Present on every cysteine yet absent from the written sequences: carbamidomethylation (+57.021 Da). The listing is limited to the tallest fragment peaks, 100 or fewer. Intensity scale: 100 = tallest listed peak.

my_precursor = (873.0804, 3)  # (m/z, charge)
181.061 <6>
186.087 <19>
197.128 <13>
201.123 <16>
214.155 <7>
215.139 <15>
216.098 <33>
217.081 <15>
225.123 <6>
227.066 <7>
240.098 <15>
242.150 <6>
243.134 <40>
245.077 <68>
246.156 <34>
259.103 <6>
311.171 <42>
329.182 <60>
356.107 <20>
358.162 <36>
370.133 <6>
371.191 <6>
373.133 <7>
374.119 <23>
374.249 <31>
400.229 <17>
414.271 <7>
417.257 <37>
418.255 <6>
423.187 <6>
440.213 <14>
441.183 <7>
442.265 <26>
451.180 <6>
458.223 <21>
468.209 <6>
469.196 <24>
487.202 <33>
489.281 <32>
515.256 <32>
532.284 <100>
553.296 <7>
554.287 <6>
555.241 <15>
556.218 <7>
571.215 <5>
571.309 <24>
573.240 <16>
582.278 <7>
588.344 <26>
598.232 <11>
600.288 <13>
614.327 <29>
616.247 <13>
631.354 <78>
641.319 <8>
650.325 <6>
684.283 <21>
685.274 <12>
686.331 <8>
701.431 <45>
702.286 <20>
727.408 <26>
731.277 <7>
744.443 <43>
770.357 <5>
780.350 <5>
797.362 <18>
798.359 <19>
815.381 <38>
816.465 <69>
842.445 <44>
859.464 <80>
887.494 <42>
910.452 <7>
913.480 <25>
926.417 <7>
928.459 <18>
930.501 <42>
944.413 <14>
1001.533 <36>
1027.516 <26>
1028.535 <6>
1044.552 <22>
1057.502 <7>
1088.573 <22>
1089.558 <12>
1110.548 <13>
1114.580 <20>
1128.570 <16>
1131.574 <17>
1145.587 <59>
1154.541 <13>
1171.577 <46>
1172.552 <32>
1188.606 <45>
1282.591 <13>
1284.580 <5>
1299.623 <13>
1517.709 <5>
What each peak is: {"186.087": "internal QG", "201.123": "b(2)", "214.155": "internal QL-CO", "215.139": "internal LE-CO", "216.098": "internal SQ", "217.081": "internal ED-CO", "225.123": "internal LE-H2O", "227.066": "internal ED-H2O", "242.150": "internal QL", "243.134": "internal LE", "245.077": "internal ED", "246.156": "y(2)", "259.103": "internal GSN", "311.171": "b(3)-H2O", "329.182": "b(3)", "356.107": "internal EDE-H2O", "358.162": "internal LED", "371.191": "internal QLE", "373.133": "internal DEQ", "374.119": "internal EDE", "400.229": "y(3)-NH3", "414.271": "a(4)", "417.257": "y(3)", "442.265": "b(4)", "458.223": "internal SQLE", "487.202": "internal LEDE", "515.256": "y(4)-NH3", "532.284": "y(4)", "553.296": "b(5)-H2O", "554.287": "b(5)-NH3", "571.309": "b(5)", "614.327": "y(5)-NH3", "631.354": "y(5)", "650.325": "y(12)-NH3^2", "686.331": "b(6)", "727.408": "y(6)-NH3", "744.443": "y(6)", "797.362": "b(7)-H2O", "798.359": "b(7)-NH3", "815.381": "b(7)", "842.445": "y(7)-NH3", "859.464": "y(7)", "910.452": "b(8)-H2O", "913.480": "y(8)-NH3", "928.459": "b(8)", "930.501": "y(8)", "1027.516": "y(9)-NH3", "1044.552": "y(9)", "1057.502": "b(9)", "1131.574": "y(10)", "1171.577": "y(11)-NH3", "1188.606": "y(11)", "1299.623": "y(12)-NH3"}
Best match: ISQLEDELEDEQGSNADLVDK[+43.0058]AR [0.90]
Calculated monoisotopic mass: 2616.2151 Da
Intensity explained: 64%
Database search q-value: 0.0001
Protein match: Myosin motor domain-containing protein (DPMN_026642, A0A9D4RDQ0)
Protein's organism: Dreissena polymorpha
Residues the ladder does not order: I1-S2, D10-Q12, A22-R23

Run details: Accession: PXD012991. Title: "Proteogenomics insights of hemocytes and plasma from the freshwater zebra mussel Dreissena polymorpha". The material is from Dreissena polymorpha. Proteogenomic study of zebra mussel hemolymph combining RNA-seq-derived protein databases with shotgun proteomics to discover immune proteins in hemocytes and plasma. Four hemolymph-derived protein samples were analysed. The proteins were cleaved with trypsin. The instrument used was Q Exactive.